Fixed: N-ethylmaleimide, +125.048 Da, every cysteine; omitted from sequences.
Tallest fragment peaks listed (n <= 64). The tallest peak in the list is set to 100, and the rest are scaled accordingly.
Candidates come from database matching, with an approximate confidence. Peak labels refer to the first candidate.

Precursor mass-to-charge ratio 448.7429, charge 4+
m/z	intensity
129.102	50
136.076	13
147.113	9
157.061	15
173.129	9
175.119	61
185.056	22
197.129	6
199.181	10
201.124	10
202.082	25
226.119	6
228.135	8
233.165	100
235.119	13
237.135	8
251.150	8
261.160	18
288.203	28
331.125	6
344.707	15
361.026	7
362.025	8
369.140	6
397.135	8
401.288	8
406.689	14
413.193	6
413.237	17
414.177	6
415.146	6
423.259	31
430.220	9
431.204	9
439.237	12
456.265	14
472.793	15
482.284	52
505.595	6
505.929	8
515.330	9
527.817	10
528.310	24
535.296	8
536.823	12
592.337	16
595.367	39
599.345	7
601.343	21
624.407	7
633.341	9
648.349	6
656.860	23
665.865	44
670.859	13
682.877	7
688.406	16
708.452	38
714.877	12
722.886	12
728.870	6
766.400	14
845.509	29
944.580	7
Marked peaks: 175.119 -> y1+; 288.203 -> y2+; 482.284 -> y4+; 595.367 -> y5+; 708.452 -> y6+; 845.509 -> y7+; 423.259 -> y7++; 944.580 -> y8+; 472.793 -> y8++; 536.823 -> y9++; 601.343 -> y10++; 665.865 -> y11++; 722.886 -> y12++; 766.400 -> y13++; 261.160 -> b2+; 528.310 -> y9-NH3++; 592.337 -> y10-H2O++; 656.860 -> y11-H2O++; 233.165 -> a2+; 173.129 -> internal-LS-CO; 201.124 -> internal-LS; 202.082 -> internal-SN; 228.135 -> internal-QV; 237.135 -> internal-VH; 251.150 -> internal-HL; 331.125 -> internal-SNE
Best match: FLSNEEQVHLIGHLR
Confidence: almost certain
Formula: C80H126N24O23 | Explained intensity: 61% | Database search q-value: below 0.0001 | Source protein: Uncharacterized protein CG7065 (CG7065, Q7YZA2) | Stretches of unproven order: F1-L2, G12-H13

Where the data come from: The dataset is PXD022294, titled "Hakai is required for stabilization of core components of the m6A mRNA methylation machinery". Organism: Drosophila melanogaster. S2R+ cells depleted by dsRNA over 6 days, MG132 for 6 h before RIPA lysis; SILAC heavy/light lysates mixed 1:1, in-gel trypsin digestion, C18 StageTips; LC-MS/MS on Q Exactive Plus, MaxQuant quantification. Proteins were cut into peptides with trypsin. Instrument used: Q Exactive Plus. Fragmentation used: HCD.